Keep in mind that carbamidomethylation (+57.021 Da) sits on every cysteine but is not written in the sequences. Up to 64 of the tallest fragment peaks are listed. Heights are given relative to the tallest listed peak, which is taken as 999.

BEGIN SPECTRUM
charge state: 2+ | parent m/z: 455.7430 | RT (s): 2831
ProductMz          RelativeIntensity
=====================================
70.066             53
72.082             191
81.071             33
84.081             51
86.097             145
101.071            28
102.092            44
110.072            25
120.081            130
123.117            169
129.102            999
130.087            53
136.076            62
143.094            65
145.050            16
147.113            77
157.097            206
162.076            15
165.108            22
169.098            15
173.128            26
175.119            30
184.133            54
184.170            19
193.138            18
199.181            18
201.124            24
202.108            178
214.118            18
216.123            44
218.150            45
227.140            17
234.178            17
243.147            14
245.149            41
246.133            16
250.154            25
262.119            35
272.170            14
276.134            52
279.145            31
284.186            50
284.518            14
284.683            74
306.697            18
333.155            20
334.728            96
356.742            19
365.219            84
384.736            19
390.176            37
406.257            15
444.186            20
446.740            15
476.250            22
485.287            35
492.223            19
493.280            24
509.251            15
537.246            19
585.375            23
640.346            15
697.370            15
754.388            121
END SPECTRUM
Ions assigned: 72.08 (immonium V), 84.08 (immonium K-NH3), 101.07 (immonium Q), 120.08 (immonium F), 129.10 (a2), 130.09 (y1-NH3), 147.11 (y1), 157.10 (b2), 201.12 (y2-NH3), 214.12 (b3), 218.15 (y2), 262.12 (internal GGF), 276.13 (internal FQ), 333.16 (internal GFQ), 365.22 (y3), 390.18 (internal GGFQ), 446.74 (parent-H2O²⁺), 476.25 (y4-NH3), 493.28 (y4), 640.35 (y5), 697.37 (y6), 754.39 (y7)
Candidates, best first:
  GVGGFQFAK: 99%
Chemical formula: C43H63N11O11
Theoretical neutral mass: 909.4709 Da
Mass error: +0.7 ppm
Share of listed intensity explained: 58%
Backbone bonds with an ion: 7 of 8
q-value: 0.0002
Measured neutral mass: 909.471 Da
Order taken from the database: G1-V2

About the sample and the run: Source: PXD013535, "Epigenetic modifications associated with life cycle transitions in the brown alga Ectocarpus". This one is from Ectocarpus siliculosus. Protein cleavage by trypsin. Instrument: Q Exactive HF-X; fragmentation: HCD.